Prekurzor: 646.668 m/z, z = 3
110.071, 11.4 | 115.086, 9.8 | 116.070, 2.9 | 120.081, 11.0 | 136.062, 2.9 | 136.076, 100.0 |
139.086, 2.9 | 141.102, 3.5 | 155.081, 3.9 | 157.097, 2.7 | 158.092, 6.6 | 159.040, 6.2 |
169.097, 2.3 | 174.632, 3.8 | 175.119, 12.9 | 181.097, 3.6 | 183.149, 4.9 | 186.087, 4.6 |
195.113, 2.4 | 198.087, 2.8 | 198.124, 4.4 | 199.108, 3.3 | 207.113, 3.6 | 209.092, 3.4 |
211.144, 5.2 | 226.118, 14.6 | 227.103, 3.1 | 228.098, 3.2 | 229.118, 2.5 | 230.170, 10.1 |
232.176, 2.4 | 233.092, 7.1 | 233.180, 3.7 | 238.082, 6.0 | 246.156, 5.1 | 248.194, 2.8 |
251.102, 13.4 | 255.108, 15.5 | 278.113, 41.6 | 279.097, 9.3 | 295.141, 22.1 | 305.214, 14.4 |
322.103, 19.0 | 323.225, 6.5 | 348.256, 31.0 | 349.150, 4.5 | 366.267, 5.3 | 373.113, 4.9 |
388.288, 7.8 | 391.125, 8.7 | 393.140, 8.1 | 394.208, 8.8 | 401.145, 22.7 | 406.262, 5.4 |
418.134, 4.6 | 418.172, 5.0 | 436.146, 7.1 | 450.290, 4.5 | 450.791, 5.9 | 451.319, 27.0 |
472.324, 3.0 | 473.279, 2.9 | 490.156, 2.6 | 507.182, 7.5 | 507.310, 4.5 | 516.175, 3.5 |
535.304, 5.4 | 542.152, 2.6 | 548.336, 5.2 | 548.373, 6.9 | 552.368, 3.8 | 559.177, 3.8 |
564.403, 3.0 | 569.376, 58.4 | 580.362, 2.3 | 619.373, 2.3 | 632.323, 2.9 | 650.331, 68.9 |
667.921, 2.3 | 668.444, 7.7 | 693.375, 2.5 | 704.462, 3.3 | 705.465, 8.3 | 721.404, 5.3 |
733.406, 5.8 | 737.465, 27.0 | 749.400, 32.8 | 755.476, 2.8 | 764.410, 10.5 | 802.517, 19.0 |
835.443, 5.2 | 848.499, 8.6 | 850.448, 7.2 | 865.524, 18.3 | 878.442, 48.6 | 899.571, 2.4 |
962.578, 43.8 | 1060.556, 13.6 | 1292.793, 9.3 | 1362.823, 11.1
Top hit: (tmtpro)-TEDVEPQS(ph)VPLLAR 99%
Molecular formula: C75[13C]7H138N19[15N]2O30P; Share of listed intensity explained: 37%; Backbone bonds with an ion: 11 of 13; Order not fixed by the main ion series: P6-Q7
Annotated peaks:
mz,ion
158.092,y1-NH3
175.119,y1
246.156,y2
305.214,whole tag
406.262,b1
472.324,y4
507.310,a2
535.304,b2
569.376,y5
632.323,b3-H2O
650.331,b3
668.444,y6
721.404,a4
737.465,y7-H3PO4
749.400,b4
835.443,y7
850.448,a5
865.524,y8-H3PO4
878.442,b5
962.578,y9-H3PO4
1060.556,y9

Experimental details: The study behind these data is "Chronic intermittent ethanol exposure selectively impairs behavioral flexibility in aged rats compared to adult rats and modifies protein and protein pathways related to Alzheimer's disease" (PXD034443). organism=Rattus norvegicus. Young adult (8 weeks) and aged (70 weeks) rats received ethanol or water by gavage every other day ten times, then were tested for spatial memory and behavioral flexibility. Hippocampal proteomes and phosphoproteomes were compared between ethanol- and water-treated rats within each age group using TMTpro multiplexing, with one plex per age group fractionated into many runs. Cleaved with trypsin. Instrument of acquisition: Q Exactive HF.